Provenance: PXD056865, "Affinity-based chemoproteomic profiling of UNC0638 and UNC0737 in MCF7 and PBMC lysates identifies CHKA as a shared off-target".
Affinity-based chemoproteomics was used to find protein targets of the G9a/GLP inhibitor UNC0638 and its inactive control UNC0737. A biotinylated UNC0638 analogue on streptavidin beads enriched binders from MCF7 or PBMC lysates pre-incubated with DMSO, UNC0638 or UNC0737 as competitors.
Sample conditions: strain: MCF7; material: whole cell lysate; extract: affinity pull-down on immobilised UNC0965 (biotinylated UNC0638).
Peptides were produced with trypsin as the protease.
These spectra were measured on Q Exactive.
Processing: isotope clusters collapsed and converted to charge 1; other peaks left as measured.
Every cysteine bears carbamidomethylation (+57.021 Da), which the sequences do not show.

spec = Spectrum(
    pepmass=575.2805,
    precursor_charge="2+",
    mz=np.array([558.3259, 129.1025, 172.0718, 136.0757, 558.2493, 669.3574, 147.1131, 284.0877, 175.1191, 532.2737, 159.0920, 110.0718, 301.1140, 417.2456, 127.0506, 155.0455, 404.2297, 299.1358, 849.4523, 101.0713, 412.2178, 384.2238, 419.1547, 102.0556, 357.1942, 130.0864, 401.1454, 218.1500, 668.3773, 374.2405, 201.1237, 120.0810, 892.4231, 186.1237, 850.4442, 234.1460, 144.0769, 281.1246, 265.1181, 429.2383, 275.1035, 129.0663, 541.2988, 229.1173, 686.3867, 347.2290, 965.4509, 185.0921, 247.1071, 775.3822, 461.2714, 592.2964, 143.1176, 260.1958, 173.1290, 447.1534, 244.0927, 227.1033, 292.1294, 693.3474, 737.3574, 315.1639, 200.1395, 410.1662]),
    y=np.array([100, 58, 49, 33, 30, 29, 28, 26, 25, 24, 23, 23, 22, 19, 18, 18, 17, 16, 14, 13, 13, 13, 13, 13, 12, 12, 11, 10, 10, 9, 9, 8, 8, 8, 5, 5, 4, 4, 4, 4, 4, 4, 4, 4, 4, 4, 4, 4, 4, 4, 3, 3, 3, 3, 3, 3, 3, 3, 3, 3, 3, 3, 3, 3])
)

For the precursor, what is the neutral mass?
The neutral mass is 1148.546 Da, from (m/z − 1.00728) × 2.

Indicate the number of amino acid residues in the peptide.
It has 10 residues.

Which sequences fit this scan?
GNEYQPSNIK (99%)

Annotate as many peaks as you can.
101.0713 → imm(Q)
102.0556 → imm(E)
129.1025 → y1-H2O
130.0864 → y1-NH3
136.0757 → imm(Y)
144.0769 → a2
147.1131 → y1
155.0455 → b2-NH3
172.0718 → b2
185.0921 → int(PS)
244.0927 → int(NE)
260.1958 → y2
281.1246 → int(PSN-H2O)
284.0877 → b3-NH3
292.1294 → int(YQ)
299.1358 → int(PSN)
301.1140 → b3
374.2405 → y3
412.2178 → int(PSNI)
447.1534 → b4-NH3
461.2714 → y4
541.2988 → y5-NH3
558.3259 → y5
668.3773 → y6-H2O
669.3574 → y6-NH3
686.3867 → y6
849.4523 → y7

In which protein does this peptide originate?
Large ribosomal subunit protein bL34m (MRPL34, Q9BQ48), residues 50 to 59.

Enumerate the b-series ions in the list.
b2 and b3.